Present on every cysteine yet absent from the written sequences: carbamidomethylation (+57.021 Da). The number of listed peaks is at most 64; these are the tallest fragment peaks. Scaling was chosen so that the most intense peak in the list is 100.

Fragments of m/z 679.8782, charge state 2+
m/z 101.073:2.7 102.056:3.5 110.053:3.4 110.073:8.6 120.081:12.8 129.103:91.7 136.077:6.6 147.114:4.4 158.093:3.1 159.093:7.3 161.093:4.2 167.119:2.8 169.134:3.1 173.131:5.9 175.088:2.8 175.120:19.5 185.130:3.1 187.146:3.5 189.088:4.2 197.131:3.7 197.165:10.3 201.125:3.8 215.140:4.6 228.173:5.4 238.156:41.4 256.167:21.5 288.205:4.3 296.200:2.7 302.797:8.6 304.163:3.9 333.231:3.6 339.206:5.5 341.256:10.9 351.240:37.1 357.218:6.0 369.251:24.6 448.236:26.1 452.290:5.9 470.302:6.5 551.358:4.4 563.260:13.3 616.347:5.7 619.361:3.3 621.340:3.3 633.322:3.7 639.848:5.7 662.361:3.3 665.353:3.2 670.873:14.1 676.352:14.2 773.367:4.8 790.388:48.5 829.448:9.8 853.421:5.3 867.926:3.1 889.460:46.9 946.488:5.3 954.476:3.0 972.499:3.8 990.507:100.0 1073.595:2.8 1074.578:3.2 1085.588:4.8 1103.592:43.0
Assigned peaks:
158.09	y1-NH3
173.13	internal-TV-CO
175.12	y1
187.15	internal-LT-CO
197.13	internal-LT-H2O
201.13	internal-TV
215.14	internal-LT
228.17	a2
238.16	b2-H2O
256.17	b2
288.21	y2
341.26	a3
351.24	b3-H2O
369.25	b3
448.24	y3
452.29	b4-H2O
470.30	b4
551.36	b5-H2O
563.26	y4
616.35	y10²⁺
670.87	precursor-H2O²⁺
676.35	y5
773.37	y6-NH3
790.39	y6
889.46	y7
972.50	y8-H2O
990.51	y8
1085.59	y9-H2O
1103.59	y9
Proposed peptide: (fo)-VKLTVNLDCIR (prob. 90%)
Modified residues: formylation on the N-terminus; Formula: C58H103N17O18S; Theoretical neutral mass: 1357.7388 Da; Precursor error: +2.3 ppm; Neutral mass: 1357.742 Da; Stretches of unproven order: none

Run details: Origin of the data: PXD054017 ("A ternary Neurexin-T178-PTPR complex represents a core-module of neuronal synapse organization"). Species in the dataset: Mus musculus and Rattus norvegicus. Brain or neuron membrane fractions solubilized in CL-91, affinity-purified, run briefly on SDS-PAGE, lanes cut in two sections, in-gel trypsin digest; nanoLC C18, acetic acid/acetonitrile gradient, Orbitrap Elite (CID top10) or Q Exactive HF-X (HCD top25), positive mode. Digestion: trypsin. Fragmented using HCD.